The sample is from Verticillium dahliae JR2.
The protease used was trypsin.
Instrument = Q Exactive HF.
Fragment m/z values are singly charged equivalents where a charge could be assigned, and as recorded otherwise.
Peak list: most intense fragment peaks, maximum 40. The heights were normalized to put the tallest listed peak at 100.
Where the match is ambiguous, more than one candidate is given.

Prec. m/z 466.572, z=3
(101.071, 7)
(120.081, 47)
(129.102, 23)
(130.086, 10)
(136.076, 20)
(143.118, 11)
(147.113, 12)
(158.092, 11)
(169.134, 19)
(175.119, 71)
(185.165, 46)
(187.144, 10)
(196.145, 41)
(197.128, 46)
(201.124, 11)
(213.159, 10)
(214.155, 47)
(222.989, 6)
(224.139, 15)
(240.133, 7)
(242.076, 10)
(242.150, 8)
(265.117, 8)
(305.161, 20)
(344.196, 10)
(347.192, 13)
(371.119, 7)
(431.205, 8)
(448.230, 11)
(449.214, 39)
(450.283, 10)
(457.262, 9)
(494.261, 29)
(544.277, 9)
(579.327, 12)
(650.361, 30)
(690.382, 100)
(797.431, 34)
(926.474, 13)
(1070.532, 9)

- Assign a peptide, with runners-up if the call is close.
  IVDGSEFAEFKR
Confidence in the match: 0.99

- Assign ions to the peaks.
  120.081: imm(F), 158.092: y1-NH3, 175.119: y1, 185.165: a2, 213.159: b2, 450.283: y3, 579.327: y4, 650.361: y5, 797.431: y6, 926.474: y7, 1070.532: y9

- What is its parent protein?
  methylcrotonoyl-CoA carboxylase (BJF96_g7895, A0AA44WDG7), residues 392 to 403; it is shared, with other genes numbering 1.

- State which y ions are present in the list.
  y1, y3, y4, y5, y6, y7 and y9.

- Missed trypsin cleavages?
  1 left uncut: after K11.

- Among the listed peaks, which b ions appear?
  b2.